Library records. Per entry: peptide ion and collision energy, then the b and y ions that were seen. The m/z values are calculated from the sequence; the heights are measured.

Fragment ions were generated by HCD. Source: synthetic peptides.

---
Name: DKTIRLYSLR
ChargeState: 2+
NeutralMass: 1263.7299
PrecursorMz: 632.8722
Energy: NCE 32
peaks:
- {mz: 1090.625, intensity: 8, assignment: "b9"}
- {mz: 651.382, intensity: 8, assignment: "y5"}
- {mz: 575.359, intensity: 100, assignment: "y9++"}
- {mz: 244.129, intensity: 8, assignment: "b2"}
- {mz: 175.119, intensity: 31, assignment: "y1"}

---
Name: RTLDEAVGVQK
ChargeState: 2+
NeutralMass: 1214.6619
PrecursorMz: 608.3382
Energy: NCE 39
peaks:
- {mz: 1069.564, intensity: 9, assignment: "b10"}
- {mz: 958.520, intensity: 4, assignment: "y9"}
- {mz: 941.505, intensity: 26, assignment: "b9"}
- {mz: 842.437, intensity: 100, assignment: "b8"}
- {mz: 785.415, intensity: 14, assignment: "b7"}
- {mz: 686.347, intensity: 57, assignment: "b6"}
- {mz: 615.310, intensity: 32, assignment: "b5"}
- {mz: 486.267, intensity: 36, assignment: "b4"}
- {mz: 431.261, intensity: 8, assignment: "y4"}
- {mz: 393.211, intensity: 2, assignment: "b7++"}
- {mz: 374.240, intensity: 2, assignment: "y3"}
- {mz: 371.240, intensity: 3, assignment: "b3"}
- {mz: 343.677, intensity: 4, assignment: "b6++"}
- {mz: 308.158, intensity: 2, assignment: "b5++"}
- {mz: 275.171, intensity: 9, assignment: "y2"}
- {mz: 147.113, intensity: 21, assignment: "y1"}

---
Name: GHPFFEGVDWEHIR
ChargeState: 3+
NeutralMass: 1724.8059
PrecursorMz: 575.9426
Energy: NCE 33
peaks:
- {mz: 1434.680, intensity: 5, assignment: "y11"}
- {mz: 1287.612, intensity: 21, assignment: "y10"}
- {mz: 1140.543, intensity: 15, assignment: "y9"}
- {mz: 1011.501, intensity: 26, assignment: "y8"}
- {mz: 986.437, intensity: 3, assignment: "b9"}
- {mz: 954.479, intensity: 4, assignment: "y7"}
- {mz: 871.410, intensity: 2, assignment: "b8"}
- {mz: 855.411, intensity: 29, assignment: "y6"}
- {mz: 772.341, intensity: 11, assignment: "b7"}
- {mz: 766.370, intensity: 22, assignment: "y12++"}
- {mz: 740.384, intensity: 27, assignment: "y5"}
- {mz: 717.844, intensity: 6, assignment: "y11++"}
- {mz: 715.320, intensity: 2, assignment: "b6"}
- {mz: 644.309, intensity: 9, assignment: "y10++"}
- {mz: 586.277, intensity: 3, assignment: "b5"}
- {mz: 570.775, intensity: 2, assignment: "y9++"}
- {mz: 554.305, intensity: 17, assignment: "y4"}
- {mz: 506.254, intensity: 4, assignment: "y8++"}
- {mz: 439.209, intensity: 3, assignment: "b4"}
- {mz: 428.209, intensity: 6, assignment: "y6++"}
- {mz: 425.262, intensity: 19, assignment: "y3"}
- {mz: 370.696, intensity: 6, assignment: "y5++"}
- {mz: 292.140, intensity: 2, assignment: "b3"}
- {mz: 288.203, intensity: 7, assignment: "y2"}
- {mz: 213.135, intensity: 3, assignment: "y3++"}
- {mz: 195.088, intensity: 100, assignment: "b2"}
- {mz: 175.119, intensity: 11, assignment: "y1"}

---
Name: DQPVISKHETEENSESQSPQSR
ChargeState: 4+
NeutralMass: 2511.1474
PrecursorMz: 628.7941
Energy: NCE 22
peaks:
- {mz: 1013.453, intensity: 8, assignment: "b18++"}
- {mz: 969.937, intensity: 19, assignment: "b17++"}
- {mz: 905.908, intensity: 19, assignment: "b16++"}
- {mz: 862.392, intensity: 51, assignment: "b15++"}
- {mz: 797.871, intensity: 27, assignment: "b14++"}
- {mz: 789.385, intensity: 51, assignment: "y7"}
- {mz: 757.028, intensity: 14, assignment: "y20+++"}
- {mz: 754.355, intensity: 19, assignment: "b13++"}
- {mz: 702.353, intensity: 27, assignment: "y6"}
- {mz: 675.971, intensity: 24, assignment: "b18+++"}
- {mz: 646.961, intensity: 8, assignment: "b17+++"}
- {mz: 574.294, intensity: 78, assignment: "y5"}
- {mz: 532.250, intensity: 14, assignment: "b14+++"}
- {mz: 487.262, intensity: 100, assignment: "y4"}
- {mz: 395.196, intensity: 11, assignment: "y7++"}
- {mz: 351.680, intensity: 5, assignment: "y6++"}
- {mz: 287.651, intensity: 22, assignment: "y5++"}
- {mz: 244.135, intensity: 30, assignment: "y4++"}
- {mz: 244.093, intensity: 46, assignment: "b2"}
- {mz: 175.119, intensity: 5, assignment: "y1"}